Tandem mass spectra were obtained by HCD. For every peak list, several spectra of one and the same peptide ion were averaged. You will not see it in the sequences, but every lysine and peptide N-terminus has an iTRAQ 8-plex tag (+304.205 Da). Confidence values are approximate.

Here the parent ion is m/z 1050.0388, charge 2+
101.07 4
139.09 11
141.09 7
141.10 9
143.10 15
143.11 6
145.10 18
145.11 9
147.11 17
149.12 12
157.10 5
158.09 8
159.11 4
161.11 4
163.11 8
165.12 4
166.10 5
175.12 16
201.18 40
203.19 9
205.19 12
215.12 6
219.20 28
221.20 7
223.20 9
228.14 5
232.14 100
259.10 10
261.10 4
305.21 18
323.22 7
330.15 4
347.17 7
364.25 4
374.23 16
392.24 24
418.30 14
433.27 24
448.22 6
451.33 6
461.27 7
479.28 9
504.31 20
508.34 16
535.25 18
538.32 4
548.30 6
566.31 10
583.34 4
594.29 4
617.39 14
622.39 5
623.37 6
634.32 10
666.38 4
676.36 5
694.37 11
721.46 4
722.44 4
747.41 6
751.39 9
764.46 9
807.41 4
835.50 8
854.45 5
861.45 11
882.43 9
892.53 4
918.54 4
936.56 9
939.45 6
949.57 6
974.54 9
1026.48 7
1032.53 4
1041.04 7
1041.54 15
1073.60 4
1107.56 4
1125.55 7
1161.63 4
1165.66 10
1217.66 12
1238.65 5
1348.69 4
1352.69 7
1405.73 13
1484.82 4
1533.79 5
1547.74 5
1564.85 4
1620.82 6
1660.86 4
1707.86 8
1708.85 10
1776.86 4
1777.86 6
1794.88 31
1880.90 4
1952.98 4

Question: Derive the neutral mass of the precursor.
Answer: By the relation M = (m/z − 1.00728) × 2, M is 2098.063 Da.

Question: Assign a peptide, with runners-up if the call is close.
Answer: SSSQGMGSVLNLVSTDGR
Confidence: 0.99
Could also be: n/a

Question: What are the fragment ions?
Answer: 175.12 = y1, 232.14 = y2, 347.17 = y3, 448.22 = y4, 535.25 = y5, 634.32 = y6, 747.41 = y7, 861.45 = y8, 974.54 = y9, 1073.60 = y10, 1217.66 = y12, 1348.69 = y13, 1405.73 = y14, 1533.79 = y15, 1620.82 = y16, 1707.86 = y17, 854.45 = y17++, 392.24 = b1, 479.28 = b2, 566.31 = b3, 694.37 = b4, 751.39 = b5, 882.43 = b6, 939.45 = b7, 1026.48 = b8, 1125.55 = b9, 1238.65 = b10, 1352.69 = b11, 1564.85 = b13, 158.09 = y1-NH3, 215.12 = y2-NH3, 330.15 = y3-NH3, 461.27 = b2-H2O, 548.30 = b3-H2O, 676.36 = b4-H2O, 1107.56 = b9-H2O, 364.25 = a1, 538.32 = a3, 666.38 = a4, 1041.04 = precursor-H2O++, 1041.54 = precursor-NH3++, 228.14 = internal-LN, 101.07 = imm Q, 305.21 = tag ion, 1708.85 = y17 isotope

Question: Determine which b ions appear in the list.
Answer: b1, b2, b3, b4, b5, b6, b7, b8, b9, b10, b11 and b13.

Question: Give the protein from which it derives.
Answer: Tol-Pal system protein TolB (tolB, P0A855), residues 392 to 409.